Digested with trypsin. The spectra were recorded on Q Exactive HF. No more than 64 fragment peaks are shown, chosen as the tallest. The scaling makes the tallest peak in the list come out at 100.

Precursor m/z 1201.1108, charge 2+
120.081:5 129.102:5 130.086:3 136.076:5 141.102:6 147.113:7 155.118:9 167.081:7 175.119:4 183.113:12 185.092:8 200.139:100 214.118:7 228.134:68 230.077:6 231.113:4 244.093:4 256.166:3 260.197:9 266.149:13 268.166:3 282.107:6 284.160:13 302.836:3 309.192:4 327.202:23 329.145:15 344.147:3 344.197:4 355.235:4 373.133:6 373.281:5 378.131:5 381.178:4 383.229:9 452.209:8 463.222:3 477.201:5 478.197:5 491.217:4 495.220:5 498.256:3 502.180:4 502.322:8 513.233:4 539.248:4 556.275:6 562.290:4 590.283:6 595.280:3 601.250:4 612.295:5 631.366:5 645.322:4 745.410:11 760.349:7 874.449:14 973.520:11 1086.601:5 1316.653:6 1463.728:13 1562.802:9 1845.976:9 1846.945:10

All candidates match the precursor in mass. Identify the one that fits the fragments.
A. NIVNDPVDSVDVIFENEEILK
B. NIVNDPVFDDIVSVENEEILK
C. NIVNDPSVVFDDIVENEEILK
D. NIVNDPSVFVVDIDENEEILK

(C)

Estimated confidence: 99%
Interpreted peaks: a2 = 200.139, b2 = 228.134, b3 = 327.202, int. VND = 329.145, y7 = 874.449, y12 = 1463.728, int. PSV-18 = 266.149, int. PSV = 284.160, y8 = 973.520, y6 = 745.410, y13 = 1562.802, y2 = 260.197, int. PSVV = 383.229, y4 = 502.322, int. PS = 185.092, int. PS-18 = 167.081, int. VN = 214.118, y1 = 147.113, y11 = 1316.653, b5 = 556.275, int. ND = 230.077, int. ENE = 373.133, imm F = 120.081, y3 = 373.281, y1-18 = 129.102, y5 = 631.366, y9 = 1086.601, int. FDD = 378.131, int. VFDD = 477.201, int. FDDI = 491.217, int. EN = 244.093, int. PSVVFD = 645.322, int. ENEE = 502.180, b5-17 = 539.248, b3-18 = 309.192, int. DDI = 344.147, y1-17 = 130.086